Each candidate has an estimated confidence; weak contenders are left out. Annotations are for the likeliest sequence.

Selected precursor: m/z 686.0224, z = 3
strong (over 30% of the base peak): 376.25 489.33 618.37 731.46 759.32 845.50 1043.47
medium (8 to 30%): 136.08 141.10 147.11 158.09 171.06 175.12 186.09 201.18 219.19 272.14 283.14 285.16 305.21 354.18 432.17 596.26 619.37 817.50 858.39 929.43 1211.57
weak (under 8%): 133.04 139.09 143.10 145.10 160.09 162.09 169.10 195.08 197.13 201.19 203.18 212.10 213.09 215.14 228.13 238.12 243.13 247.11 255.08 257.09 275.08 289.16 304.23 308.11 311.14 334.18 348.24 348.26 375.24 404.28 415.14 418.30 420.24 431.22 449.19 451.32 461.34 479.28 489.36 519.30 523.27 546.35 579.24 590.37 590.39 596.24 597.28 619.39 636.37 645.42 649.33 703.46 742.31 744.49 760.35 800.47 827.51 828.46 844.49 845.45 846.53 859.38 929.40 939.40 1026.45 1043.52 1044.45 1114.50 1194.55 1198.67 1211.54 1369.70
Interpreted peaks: y1 = 175.12; y2 = 289.16; y3 = 449.19; y4 = 596.26; y5 = 759.32; y6 = 858.39; y7 = 929.43; y8 = 1043.47; y9 = 1114.50; y10 = 1211.57; b1 = 376.25; b2 = 489.33; b3 = 618.37; b4 = 731.46; b5 = 845.50; b9 = 1198.67; y1-NH3 = 158.09; y2-NH3 = 272.14; y3-NH3 = 432.17; y4-NH3 = 579.24; y8-NH3 = 1026.45; y10-NH3 = 1194.55; b5-NH3 = 828.46; a1 = 348.26; a2 = 461.34; a4 = 703.46; a5 = 817.50; internal-PA-CO = 141.10; internal-PA = 169.10; internal-AN = 186.09; internal-NP = 212.10; internal-LN = 228.13; internal-IE = 243.13; internal-C[+57.0215]N = 275.08; internal-NPA = 283.14; internal-NAV = 285.16; internal-FC[+57.0215] = 308.11; internal-YF = 311.14; internal-PANA = 354.18; immonium C(cam) = 133.04; immonium Y = 136.08; whole tag = 305.21
Best hit: [+304.2054]-AIELNPANAVYFC[+57.0215]NR
How sure: 99%
PTMs: an iTRAQ 8-plex tag on the N-terminus and carbamidomethylation on C13
Formula: C84[13C]7H142N25[15N]O26S
Monoisotopic mass: 2055.0514 Da
Matched intensity: 72%
Measured neutral mass: 2055.045 Da

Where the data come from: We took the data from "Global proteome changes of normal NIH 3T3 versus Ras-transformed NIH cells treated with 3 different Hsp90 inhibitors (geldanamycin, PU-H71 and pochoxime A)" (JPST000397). The sample was taken from Mus musculus. Recorded for this sample: material: cultured fibroblast cells; time: 24 h treatment; medium: DMEM with 10% fetal bovine serum; mixed in run: normal NIH-3T3 and Ras-transformed NIH-3T3 cells treated with vehicle (DMSO), geldanamycin, PU-H71 or pochoxime A. Digestion: trypsin. Mass spectrometer used: TripleTOF 5600.